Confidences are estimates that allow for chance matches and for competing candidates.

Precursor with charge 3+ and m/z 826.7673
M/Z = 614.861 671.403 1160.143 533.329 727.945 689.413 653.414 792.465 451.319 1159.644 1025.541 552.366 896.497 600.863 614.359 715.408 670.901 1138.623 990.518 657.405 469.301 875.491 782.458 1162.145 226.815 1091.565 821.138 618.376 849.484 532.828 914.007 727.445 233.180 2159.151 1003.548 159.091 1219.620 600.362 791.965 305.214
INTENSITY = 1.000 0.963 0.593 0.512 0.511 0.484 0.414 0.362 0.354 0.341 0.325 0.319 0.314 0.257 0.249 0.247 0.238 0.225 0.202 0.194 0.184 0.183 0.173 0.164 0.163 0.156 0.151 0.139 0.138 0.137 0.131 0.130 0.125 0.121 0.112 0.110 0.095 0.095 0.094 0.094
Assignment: [TMTpro]-LEAAWQQQQTSSTPAATVTR
Conf.: 90%
Elemental formula: C100[13C]7H173N29[15N]2O36
Cleavages seen: 8 of 19
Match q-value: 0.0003
Peak identities:
Imm-W: 159.091
cleaved tag: 305.214
b3-18: 600.362
b3: 618.376
b4-18: 671.403
b4: 689.413
y7: 715.408
b5: 875.491
y10: 990.518
b6: 1003.548
y11: 1091.565
y12: 1219.620
Further peaks fit a co-eluting peptide: [TMTpro]-K[TMTpro]AEQYLLENETTK[TMTpro] (3+, m/z 827.14): y1 451.319, y2 552.366, y3 653.414, y4 782.458, y5 896.497, y6 1025.541, y7 1138.623

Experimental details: enzyme=trypsin. Acquisition was done on Orbitrap Fusion Lumos.